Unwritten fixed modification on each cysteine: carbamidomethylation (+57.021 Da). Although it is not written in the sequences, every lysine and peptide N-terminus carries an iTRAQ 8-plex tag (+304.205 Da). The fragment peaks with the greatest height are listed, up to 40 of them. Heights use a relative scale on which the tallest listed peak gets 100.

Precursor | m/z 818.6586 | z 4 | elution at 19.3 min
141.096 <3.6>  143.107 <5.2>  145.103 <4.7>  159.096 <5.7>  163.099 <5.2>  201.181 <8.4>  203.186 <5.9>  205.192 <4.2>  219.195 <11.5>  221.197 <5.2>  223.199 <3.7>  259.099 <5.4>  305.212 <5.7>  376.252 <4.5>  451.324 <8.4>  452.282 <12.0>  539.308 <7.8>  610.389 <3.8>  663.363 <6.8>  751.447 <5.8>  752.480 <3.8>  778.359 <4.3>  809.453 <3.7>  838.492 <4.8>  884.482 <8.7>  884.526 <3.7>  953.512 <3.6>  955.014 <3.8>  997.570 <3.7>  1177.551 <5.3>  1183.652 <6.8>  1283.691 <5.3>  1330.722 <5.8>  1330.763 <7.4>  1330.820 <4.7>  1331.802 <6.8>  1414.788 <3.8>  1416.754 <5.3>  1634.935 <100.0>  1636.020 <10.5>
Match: SSNKEEPEAASLGWGAGVDN(deam)AGVSSSR
ID confidence: weak, 50%
Alternatives: anything else (weak, 50%)
Ions assigned:
tag ion	305.212
y8	778.359
b13++	955.014
y13	1177.551
b6	1283.691

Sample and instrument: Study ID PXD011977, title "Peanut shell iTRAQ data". Sample species: Arachis hypogaea. Experimental condition: run type: fraction series; material: shell; extract: high-pH reversed-phase peptide fraction; itraq channels: mixed treatment conditions. Digestion was done with trypsin. The instrument used was TripleTOF 5600.